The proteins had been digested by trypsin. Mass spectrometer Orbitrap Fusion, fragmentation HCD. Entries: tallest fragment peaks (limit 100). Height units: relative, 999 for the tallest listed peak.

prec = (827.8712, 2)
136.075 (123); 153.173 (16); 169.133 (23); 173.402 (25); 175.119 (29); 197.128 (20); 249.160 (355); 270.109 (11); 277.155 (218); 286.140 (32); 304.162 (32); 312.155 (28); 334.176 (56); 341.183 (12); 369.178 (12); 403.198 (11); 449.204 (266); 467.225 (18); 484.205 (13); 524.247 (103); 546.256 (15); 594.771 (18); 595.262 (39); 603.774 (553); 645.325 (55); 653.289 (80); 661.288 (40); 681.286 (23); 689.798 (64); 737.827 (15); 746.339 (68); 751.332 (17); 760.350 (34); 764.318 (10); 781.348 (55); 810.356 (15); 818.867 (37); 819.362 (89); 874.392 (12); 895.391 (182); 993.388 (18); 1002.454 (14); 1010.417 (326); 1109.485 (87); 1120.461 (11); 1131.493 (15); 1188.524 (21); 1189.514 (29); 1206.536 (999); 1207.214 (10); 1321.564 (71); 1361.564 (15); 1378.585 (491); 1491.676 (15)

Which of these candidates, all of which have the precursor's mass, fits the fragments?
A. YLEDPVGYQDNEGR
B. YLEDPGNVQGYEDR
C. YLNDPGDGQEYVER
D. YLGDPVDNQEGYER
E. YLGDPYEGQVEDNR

D

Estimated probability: 0.99
Peak labels: 136.075 [imm. Y], 169.133 [int(PV-CO)], 175.119 [y1], 197.128 [int(PV)], 249.160 [a2], 270.109 [int(GDP)], 277.155 [b2], 286.140 [int(LGD)], 304.162 [y2], 312.155 [int(DPV)], 334.176 [b3], 369.178 [int(GDPV)], 449.204 [b4], 467.225 [y3], 524.247 [y4], 546.256 [b5], 594.771 [y10-H2O^2+], 595.262 [y10-NH3^2+], 603.774 [y10^2+], 645.325 [b6], 653.289 [y5], 661.288 [y11^2+], 681.286 [y12-NH3^2+], 689.798 [y12^2+], 737.827 [y13-NH3^2+], 746.339 [y13^2+], 760.350 [b7], 764.318 [y6-NH3], 781.348 [y6], 818.867 [prec-H2O^2+], 819.362 [prec-NH3^2+], 874.392 [b8], 895.391 [y7], 993.388 [y8-NH3], 1002.454 [b9], 1010.417 [y8], 1109.485 [y9], 1131.493 [b10], 1188.524 [b11], 1189.514 [y10-NH3], 1206.536 [y10], 1321.564 [y11], 1361.564 [y12-NH3], 1378.585 [y12], 1491.676 [y13]